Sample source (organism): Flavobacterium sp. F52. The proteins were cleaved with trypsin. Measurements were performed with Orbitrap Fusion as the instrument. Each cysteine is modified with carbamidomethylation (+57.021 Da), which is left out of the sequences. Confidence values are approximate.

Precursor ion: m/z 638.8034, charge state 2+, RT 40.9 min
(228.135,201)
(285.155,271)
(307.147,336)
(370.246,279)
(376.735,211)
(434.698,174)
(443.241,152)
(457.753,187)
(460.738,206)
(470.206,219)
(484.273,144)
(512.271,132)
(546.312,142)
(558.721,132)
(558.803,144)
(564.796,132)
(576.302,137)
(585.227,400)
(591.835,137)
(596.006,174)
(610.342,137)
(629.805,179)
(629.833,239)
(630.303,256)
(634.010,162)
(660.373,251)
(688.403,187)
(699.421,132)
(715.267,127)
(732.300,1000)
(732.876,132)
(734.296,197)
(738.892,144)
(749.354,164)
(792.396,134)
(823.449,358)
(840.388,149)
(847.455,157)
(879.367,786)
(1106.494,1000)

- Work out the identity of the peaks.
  [(307.147, "y2 +CK"), (470.206, "y3 +Y"), (585.227, "y4 +D"), (732.300, "y5 +F"), (879.367, "y6 +F"), (1106.494, "y9 +GGL"), (228.135, "b3 +GLG"), (285.155, "b4 +G"), (715.267, "y5-NH3"), (629.805, "parent-H2O 2+"), (630.303, "parent-H2O 2+ isotope")]

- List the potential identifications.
  GLGGLFFDYCK
Certainty: very high